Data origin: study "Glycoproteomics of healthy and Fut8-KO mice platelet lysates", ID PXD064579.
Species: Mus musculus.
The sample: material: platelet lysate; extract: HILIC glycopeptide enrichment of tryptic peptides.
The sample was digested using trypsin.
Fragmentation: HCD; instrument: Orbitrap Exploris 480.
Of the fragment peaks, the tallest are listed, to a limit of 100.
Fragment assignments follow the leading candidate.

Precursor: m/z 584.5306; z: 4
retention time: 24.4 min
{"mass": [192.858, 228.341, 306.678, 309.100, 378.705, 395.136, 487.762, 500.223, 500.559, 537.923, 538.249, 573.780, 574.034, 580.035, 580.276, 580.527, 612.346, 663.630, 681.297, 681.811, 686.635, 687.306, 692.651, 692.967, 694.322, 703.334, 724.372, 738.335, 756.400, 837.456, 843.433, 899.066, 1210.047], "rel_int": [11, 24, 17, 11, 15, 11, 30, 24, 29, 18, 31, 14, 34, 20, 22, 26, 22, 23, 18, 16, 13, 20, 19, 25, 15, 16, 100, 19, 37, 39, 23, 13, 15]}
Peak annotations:
mz,ion
612.35,y(5)
306.68,y(5)^2+
756.40,y(7) +SG
378.71,y(7)^2+
843.43,y(8) +S
681.30,y(14)^2+
500.22,y(15)^3+ +H
537.92,y(16)^3+ +I
724.37,b(6)
837.46,b(7) +I
487.76,b(8)^2+ +H
573.78,b(10)^2+ +DG
703.33,b(13)^2+ +DGS
663.63,b(19)^3+
692.65,b(20)^3+ +S
694.32,b(13)-18^2+
738.34,b(14)-17^2+
580.04,precursor-18^4+
580.28,precursor-17^4+
500.56,y(15)^3+ iso1
580.53,precursor-17^4+ iso1
Possible identities:
1) [Carbamyl]-KRPPSDIHDGDGSSSSGHQSLK 30%
2) K[Carbamyl]RPPSDIHDGDGSSSSGHQSLK 10%
3) something unlisted 60%
The site of the modification is ambiguous.
Observed mass: 2334.093 Da